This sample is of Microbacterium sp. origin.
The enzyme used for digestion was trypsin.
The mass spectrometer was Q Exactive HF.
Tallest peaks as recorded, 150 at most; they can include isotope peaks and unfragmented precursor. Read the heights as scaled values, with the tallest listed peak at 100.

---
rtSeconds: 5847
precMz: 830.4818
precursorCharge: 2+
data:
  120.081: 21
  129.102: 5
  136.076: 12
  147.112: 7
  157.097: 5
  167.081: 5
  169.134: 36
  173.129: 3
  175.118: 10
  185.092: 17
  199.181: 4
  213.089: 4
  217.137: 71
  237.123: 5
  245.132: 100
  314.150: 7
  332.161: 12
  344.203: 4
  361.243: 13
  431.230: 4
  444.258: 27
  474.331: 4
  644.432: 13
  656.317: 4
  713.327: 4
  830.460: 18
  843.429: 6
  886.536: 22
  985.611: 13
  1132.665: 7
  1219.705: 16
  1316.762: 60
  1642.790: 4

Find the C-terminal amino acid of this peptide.
K, that is, lysine.

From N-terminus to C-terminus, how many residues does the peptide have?
Residues: 15.

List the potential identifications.
IMVPSFVNQGIITLK
Reliability: near certain, 99%
Close rivals: nothing close

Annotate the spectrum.
120.08 = F immonium, 129.10 = y1-H2O, 147.11 = y1, 157.10 = int. PS-CO, 167.08 = int. PS-H2O, 185.09 = int. PS, 217.14 = a2, 245.13 = b2, 314.15 = int. PSF-H2O, 332.16 = int. PSF, 344.20 = b3, 361.24 = y3, 431.23 = int. VPSF, 474.33 = y4, 644.43 = y6, 886.54 = y8, 985.61 = y9, 1132.67 = y10, 1219.71 = y11, 1316.76 = y12

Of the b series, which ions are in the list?
b2 and b3.

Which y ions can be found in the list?
y1, y3, y4, y6, y8, y9, y10, y11 and y12.